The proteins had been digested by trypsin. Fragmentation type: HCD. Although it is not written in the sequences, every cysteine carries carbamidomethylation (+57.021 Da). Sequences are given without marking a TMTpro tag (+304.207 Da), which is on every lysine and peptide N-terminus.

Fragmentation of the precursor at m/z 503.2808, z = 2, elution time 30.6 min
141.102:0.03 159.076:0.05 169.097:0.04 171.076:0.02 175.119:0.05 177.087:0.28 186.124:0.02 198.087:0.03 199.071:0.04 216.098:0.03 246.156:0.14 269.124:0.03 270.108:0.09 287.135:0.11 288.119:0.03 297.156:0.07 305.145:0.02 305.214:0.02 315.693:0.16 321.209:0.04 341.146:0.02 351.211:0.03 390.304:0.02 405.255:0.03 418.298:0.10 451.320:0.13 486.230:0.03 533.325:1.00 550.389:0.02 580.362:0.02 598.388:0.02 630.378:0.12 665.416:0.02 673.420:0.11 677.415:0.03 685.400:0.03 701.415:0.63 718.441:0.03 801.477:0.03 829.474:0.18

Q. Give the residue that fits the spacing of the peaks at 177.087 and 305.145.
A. The peaks are 128.058 apart, matching glutamine (Q) with residue mass 128.059.

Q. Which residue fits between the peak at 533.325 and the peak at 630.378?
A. Gap: 97.053 | Match: proline (P) | Residue mass: 97.053

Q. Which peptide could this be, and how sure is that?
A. LDPAQSA (prob. 95%)

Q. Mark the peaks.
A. {"177.087": "y2", "305.145": "y3", "418.298": "b1", "533.325": "b2", "630.378": "b3", "701.415": "b4", "829.474": "b5", "159.076": "y2-H2O", "287.135": "y3-H2O", "288.119": "y3-NH3", "390.304": "a1", "673.420": "a4", "801.477": "a5", "141.102": "int PA-CO", "169.097": "int PA", "198.087": "int QS-H2O", "216.098": "int QS", "297.156": "int PAQ", "305.214": "whole tag"}

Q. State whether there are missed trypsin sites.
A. None were missed.

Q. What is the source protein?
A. Spectrin alpha chain, non-erythrocytic 1 (Sptan1, P16546), residues 1024 to 1030.

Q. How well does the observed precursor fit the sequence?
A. We calculate m/z 503.2804, so the error is +0.7 ppm.